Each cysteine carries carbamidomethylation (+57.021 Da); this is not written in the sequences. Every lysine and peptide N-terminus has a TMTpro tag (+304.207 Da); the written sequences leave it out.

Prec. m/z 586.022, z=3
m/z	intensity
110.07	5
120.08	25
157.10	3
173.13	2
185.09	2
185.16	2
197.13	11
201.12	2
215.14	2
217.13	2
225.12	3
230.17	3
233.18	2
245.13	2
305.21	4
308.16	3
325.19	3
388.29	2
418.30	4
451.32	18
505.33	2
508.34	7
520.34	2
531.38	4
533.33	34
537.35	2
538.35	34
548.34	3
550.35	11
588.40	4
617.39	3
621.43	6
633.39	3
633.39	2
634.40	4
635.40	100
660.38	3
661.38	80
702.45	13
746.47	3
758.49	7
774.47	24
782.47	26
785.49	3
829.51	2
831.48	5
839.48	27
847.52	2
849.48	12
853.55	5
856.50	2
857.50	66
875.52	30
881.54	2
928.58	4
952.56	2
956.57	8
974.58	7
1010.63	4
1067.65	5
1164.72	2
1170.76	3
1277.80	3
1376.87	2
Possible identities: {"DIQLTVFPSK": "secure"}
Molecular formula: C69[13C]14H136N14[15N]4O22 | Calculated mass: 1755.0428 Da | Bond coverage: 8 of 9
Peak labels: F immonium 120.08, int(PS-CO) 157.10, int(TV-CO) 173.13, int(PS) 185.09, int(LT-H2O) 197.13, int(TV) 201.12, int(LT) 215.14, int(FP-CO) 217.13, int(FP) 245.13, tag ion 305.21, y(1) 451.32, a(2) 505.33, y(2)-H2O 520.34, b(2) 533.33, y(2) 538.35, y(7)++ 548.34, y(3)-H2O 617.39, a(3) 633.39, y(3) 635.40, b(3) 661.38, a(4) 746.47, b(4) 774.47, y(4) 782.47, a(5) 847.52, b(5)-H2O 857.50, b(5) 875.52, y(5) 881.54, b(6)-H2O 956.57, b(6) 974.58
Another precursor seems to contribute: LLGNM[+15.9949]IVIVLGHHLGK (4+, m/z 585.36): y(2) 508.34, b(2) 531.38, b(3) 588.40, y(3) 621.43, b(4) 702.45, y(4) 758.49, b(5) 849.48, y(6) 952.56, y(8) 1164.72, y(9) 1277.80, y(10) 1376.87

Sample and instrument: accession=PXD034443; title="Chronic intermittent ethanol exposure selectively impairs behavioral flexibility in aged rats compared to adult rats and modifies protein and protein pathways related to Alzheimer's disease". The sample analysed here came from Rattus norvegicus. The peptides result from digestion with trypsin. Spectra were acquired on Q Exactive HF.